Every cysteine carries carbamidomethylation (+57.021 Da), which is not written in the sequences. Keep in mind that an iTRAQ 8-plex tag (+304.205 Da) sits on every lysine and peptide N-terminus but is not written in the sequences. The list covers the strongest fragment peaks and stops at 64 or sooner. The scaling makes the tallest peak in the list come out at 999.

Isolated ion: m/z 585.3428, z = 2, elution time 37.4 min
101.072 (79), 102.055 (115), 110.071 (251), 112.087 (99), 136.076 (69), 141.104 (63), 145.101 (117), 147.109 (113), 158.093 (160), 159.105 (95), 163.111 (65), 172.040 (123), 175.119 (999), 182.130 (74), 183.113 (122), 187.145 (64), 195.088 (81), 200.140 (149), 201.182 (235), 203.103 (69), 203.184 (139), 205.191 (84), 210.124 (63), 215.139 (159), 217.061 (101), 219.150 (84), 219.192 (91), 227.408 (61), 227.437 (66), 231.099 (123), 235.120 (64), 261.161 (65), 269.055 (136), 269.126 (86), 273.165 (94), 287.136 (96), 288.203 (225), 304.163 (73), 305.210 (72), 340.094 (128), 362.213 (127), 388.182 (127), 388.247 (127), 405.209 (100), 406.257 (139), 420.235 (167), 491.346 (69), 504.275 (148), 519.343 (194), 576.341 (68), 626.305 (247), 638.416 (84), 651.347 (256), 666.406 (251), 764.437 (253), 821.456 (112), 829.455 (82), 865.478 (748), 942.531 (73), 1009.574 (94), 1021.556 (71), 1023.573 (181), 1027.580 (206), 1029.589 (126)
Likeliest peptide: TLFVTER
Confidence: 0.99
Mods: only the fixed ones
Elemental formula: C46[13C]7H88N13[15N]O15
Theoretical neutral mass: 1168.6759 Da
Bonds covered: 6 of 6
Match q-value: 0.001
Residues the ladder does not order: none
Marked peaks: 102.06 (immonium E), 112.09 (immonium R-NH3), 158.09 (y1-NH3), 175.12 (y1), 287.14 (y2-NH3), 304.16 (y2), 305.21 (intact tag), 388.18 (y3-NH3), 405.21 (y3), 406.26 (b1), 491.35 (a2), 504.28 (y4), 519.34 (b2), 576.34 (parent-H2O²⁺), 638.42 (a3), 651.35 (y5), 666.41 (b3), 764.44 (y6)

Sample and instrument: The origin of the sample is Capra hircus. Conditions of this sample: strain: Anhui white goat; material: ovary; itraq mix: prepubertal and pubertal ovaries. Digest: trypsin. Acquired on Q Exactive HF.